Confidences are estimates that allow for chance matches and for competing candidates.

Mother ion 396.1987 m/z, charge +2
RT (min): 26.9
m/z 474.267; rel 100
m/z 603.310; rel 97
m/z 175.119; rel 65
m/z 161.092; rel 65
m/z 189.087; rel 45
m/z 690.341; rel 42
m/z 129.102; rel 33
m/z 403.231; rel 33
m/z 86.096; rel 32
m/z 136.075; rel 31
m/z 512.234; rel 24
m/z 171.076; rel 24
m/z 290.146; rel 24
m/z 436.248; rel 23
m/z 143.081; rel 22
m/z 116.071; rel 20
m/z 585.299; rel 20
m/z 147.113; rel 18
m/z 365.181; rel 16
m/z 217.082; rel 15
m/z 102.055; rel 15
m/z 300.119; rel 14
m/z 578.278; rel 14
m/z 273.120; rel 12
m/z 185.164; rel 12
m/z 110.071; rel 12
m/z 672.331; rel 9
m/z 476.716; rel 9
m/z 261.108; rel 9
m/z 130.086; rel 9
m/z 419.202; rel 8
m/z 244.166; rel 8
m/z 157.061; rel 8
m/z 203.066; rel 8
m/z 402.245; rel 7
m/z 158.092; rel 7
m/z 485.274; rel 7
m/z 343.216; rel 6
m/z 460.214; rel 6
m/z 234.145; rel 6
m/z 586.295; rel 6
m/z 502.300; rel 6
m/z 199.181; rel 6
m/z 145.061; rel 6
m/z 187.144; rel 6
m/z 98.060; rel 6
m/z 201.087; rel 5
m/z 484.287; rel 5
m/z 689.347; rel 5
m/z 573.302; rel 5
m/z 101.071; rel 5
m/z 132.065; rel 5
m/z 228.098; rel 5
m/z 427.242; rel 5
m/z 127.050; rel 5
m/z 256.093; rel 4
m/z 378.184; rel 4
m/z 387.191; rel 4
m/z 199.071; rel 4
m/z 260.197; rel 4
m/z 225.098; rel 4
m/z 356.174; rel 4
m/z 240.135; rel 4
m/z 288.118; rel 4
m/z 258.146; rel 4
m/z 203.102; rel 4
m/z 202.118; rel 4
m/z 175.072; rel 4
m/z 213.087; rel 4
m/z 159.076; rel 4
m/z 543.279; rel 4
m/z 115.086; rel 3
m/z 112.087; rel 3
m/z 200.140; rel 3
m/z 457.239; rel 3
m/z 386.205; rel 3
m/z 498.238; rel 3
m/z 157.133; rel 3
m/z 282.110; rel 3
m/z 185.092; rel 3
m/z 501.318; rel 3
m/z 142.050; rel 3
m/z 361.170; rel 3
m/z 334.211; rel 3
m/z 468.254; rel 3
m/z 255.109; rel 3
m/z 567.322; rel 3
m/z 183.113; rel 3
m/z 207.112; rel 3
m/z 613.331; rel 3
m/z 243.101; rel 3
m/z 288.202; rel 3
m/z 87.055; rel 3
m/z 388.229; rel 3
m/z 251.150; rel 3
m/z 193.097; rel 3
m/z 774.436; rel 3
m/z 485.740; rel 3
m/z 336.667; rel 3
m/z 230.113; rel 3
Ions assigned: [(175.119, "y1"), (290.146, "y2"), (403.231, "y3"), (474.267, "y4"), (603.310, "y5"), (690.341, "y6"), (189.087, "b2"), (158.092, "y1-17"), (273.120, "y2-17"), (386.205, "y3-17"), (457.239, "y4-17"), (585.299, "y5-18"), (672.331, "y6-18"), (336.667, "y6-18^2"), (171.076, "b2-18"), (300.119, "b3-18"), (161.092, "a2"), (387.191, "p-18^2"), (199.071, "int(SE-18)"), (201.087, "int(EA)"), (217.082, "int(SE)"), (288.118, "int(SEA)"), (86.096, "imm(L/I)"), (102.055, "imm(E)"), (112.087, "imm(R-17)")]
First choice: TSEAIDR (0.99)
PTMs: none
Molecular formula: C31H54N10O14
Intensity explained: 56%
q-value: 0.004
Observed mass: 790.383 Da

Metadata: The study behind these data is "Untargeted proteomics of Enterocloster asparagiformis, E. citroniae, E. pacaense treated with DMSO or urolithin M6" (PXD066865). Study of urolithin metabolism by gut Enterocloster species. Cultures of E. asparagiformis, E. citroniae and E. pacaense were treated with urolithin M6 or DMSO vehicle, and untargeted proteomics was used to find proteins induced by the urolithin, leading to a 10-hydroxy urolithin dehydroxylase operon (uxd). Anaerobic cultures treated 4 h with 50 µM urolithin M6 or DMSO; cells pelleted, PBS-washed, sonicated in Tris/NaCl lysis buffer with protease inhibitors; soluble proteins analysed by untargeted LC-MS/MS on an Orbitrap Fusion. Recorded for this sample: material: cell lysate; treatment: vehicle (DMSO); time: 4 h. Cleavage enzyme: trypsin. The mass spectrometer used for acquisition was Orbitrap Fusion.